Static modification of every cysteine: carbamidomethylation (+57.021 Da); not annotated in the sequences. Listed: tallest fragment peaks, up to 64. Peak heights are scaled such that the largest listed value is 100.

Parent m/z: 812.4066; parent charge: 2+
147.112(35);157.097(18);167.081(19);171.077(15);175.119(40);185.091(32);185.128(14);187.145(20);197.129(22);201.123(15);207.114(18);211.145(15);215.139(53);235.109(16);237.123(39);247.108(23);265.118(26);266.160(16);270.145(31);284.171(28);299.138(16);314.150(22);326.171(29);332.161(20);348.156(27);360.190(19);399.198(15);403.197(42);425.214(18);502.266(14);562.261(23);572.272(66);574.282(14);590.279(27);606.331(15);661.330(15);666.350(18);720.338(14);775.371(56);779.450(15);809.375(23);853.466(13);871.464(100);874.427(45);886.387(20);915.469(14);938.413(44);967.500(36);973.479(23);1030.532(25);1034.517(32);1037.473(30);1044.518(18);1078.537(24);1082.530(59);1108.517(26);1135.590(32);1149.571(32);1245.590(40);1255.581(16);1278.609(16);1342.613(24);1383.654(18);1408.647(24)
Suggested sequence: Q(-17.03)LTYTYPLVYDHK [likely, 70%]; else LTYYDGMIQLSYR selected as M+1 [long shot, 10%]
More than one peptide fits the precursor and some of the fragments.
Observed mass: 1622.799 Da
Labelled peaks under the best match: 147.112 -> y1 | 284.171 -> y2 | 399.198 -> y3 | 562.261 -> y4 | 661.330 -> y5 | 871.464 -> y7 | 1034.517 -> y8 | 326.171 -> b3 | 590.279 -> b5 | 266.160 -> y2-18 | 207.114 -> b2-18 | 572.272 -> b5-18 | 197.129 -> a2

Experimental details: The sample was taken from Rattus norvegicus. Recorded for this sample: strain: Sprague-Dawley; material: liver; treatment: disulfiram; dose: 100 mg/kg body weight; medium: standard diet; time: 12 weeks. The proteins had been digested by trypsin. Instrument and fragmentation method: Q Exactive, HCD.